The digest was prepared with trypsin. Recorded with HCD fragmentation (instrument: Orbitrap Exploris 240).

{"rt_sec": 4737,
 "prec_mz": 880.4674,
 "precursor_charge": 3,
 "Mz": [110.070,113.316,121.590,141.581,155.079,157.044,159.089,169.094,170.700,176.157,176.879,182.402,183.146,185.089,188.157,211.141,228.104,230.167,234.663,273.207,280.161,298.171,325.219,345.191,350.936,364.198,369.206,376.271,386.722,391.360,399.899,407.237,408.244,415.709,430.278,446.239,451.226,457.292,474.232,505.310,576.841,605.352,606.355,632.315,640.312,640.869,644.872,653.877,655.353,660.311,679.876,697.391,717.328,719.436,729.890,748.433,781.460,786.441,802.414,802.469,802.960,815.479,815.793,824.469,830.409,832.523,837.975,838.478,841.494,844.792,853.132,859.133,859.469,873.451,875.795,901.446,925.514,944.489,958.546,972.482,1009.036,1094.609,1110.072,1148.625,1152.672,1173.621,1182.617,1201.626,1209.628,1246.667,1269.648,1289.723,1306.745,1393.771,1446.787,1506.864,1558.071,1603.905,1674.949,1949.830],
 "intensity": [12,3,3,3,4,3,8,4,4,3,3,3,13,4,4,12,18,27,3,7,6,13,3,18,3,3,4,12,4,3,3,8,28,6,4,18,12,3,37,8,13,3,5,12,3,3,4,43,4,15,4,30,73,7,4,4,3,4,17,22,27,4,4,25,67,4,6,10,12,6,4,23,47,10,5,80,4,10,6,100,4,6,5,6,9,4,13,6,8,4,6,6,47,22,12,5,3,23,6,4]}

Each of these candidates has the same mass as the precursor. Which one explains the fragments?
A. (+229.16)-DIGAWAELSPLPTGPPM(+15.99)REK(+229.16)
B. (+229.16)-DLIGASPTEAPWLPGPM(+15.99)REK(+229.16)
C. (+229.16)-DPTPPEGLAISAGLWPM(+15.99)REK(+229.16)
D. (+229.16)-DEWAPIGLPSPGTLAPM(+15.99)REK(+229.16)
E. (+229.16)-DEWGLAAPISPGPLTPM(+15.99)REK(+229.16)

Answer: E, (+229.16)-DEWGLAAPISPGPLTPM(+15.99)REK(+229.16). Count of matched b and y ions: 5 for A, 5 for B, 4 for C, 5 for D and 11 for E.

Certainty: secure, 99%
Fragment ions:
159.089 Imm-W
230.167 intact tag
280.161 internal-PIS-H2O
298.171 internal-PIS
345.191 b1
369.206 internal-APIS
376.271 y1
446.239 a2
474.232 b2
505.310 y2
632.315 a3
660.311 b3
717.328 b4
802.414 a5
830.409 b5
841.494 y5-CH4SO
859.133 precursor-CH4SO+++
859.469 precursor-CH4SO+++ isotope
873.451 a6
901.446 b6
944.489 a7
972.482 b7
1152.672 y8-CH4SO
1182.617 b9
1269.648 b10
1306.745 y10-CH4SO
1393.771 y11-CH4SO
1506.864 y12-CH4SO
1603.905 y13-CH4SO
1674.949 y14-CH4SO